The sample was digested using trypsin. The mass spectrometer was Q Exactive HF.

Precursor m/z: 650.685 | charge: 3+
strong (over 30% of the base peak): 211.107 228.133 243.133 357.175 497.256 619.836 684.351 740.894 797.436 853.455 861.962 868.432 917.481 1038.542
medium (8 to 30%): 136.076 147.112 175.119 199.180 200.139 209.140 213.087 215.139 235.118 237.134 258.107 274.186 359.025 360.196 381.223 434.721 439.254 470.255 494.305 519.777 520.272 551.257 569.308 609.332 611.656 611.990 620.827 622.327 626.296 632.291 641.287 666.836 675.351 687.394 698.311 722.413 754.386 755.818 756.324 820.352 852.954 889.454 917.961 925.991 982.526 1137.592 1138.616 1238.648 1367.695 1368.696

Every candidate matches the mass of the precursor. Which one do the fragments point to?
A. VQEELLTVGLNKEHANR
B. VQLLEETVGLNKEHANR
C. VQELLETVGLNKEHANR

Choice C, VQELLETVGLNKEHANR. How many b and y ions does each candidate match? 18 for A, 18 for B and 22 for C.

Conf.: very strong, 99%
Labelled peaks:
y_1 175.119
y_3 360.196
y_4 497.256
y_5 626.296
y_6 754.386
y_7 868.432
y_7^2+ 434.721
y_9 1038.542
y_9^2+ 519.777
y_10 1137.592
y_10^2+ 569.308
y_11 1238.648
y_11^2+ 619.836
y_12 1367.695
y_12^2+ 684.351
y_13^2+ 740.894
y_14^2+ 797.436
y_15^2+ 861.962
y_16^2+ 925.991
b_2 228.133
b_3 357.175
b_4 470.255
y_12-H2O^2+ 675.351
y_15-H2O^2+ 852.954
y_15-NH3^2+ 853.455
y_16-NH3^2+ 917.481
b_2-NH3 211.107
a_2 200.139
internal-EL-CO 215.139
internal-EL 243.133
internal-QE 258.107
y_12 isotope 1368.696